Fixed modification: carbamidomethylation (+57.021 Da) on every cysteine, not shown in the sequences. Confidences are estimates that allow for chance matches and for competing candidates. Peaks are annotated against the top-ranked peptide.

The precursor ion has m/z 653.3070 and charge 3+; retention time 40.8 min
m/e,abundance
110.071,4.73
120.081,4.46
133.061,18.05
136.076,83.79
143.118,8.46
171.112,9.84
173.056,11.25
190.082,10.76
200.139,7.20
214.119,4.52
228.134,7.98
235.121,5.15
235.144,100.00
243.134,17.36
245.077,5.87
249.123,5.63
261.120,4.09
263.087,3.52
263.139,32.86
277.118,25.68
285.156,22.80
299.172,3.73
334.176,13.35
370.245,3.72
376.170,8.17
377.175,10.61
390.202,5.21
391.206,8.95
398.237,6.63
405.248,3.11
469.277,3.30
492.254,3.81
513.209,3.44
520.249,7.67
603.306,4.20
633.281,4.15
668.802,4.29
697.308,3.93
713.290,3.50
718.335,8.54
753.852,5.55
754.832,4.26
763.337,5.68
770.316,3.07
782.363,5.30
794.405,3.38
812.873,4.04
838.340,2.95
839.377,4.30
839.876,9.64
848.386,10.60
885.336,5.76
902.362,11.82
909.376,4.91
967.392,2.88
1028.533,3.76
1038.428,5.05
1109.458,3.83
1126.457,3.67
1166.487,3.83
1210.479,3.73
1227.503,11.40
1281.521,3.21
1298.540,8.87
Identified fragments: 133.061 (y1+), 190.082 (y2+), 261.120 (y3+), 902.362 (y8+), 1126.457 (y10+), 1227.503 (y11+), 1298.540 (y12+), 763.337 (y14++), 812.873 (y15++), 848.386 (y16++), 263.139 (b2+), 334.176 (b3+), 173.056 (y2-NH3+), 885.336 (y8-NH3+), 1210.479 (y11-NH3+), 1281.521 (y12-NH3+), 697.308 (y13-H2O++), 839.377 (y16-H2O++), 839.876 (y16-NH3++), 235.144 (a2+), 143.118 (VA-CO internal), 171.112 (VA internal), 200.139 (NL-CO internal), 214.119 (VN internal), 228.134 (NL internal), 235.121 (HP internal), 245.077 (DE internal), 285.156 (AVN internal), 299.172 (NLA internal), 398.237 (AVNL internal), 513.209 (PHYD internal), 713.290 (PHYDEA internal), 110.071 (imm(H)), 136.076 (imm(Y))
Likeliest peptide: YVAVNLATSHPHYDEAGN, secure, 99%
Monoisotopic mass: 1956.8966 Da | Mass error: +1.3 ppm | Share of listed intensity explained: 72% | Taxon: Homo sapiens | Residues whose order the peaks leave open: Y1-V2, N5-L6, S9-H10, P11-E15

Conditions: Derived from Homo sapiens. Peptides were fragmented with HCD.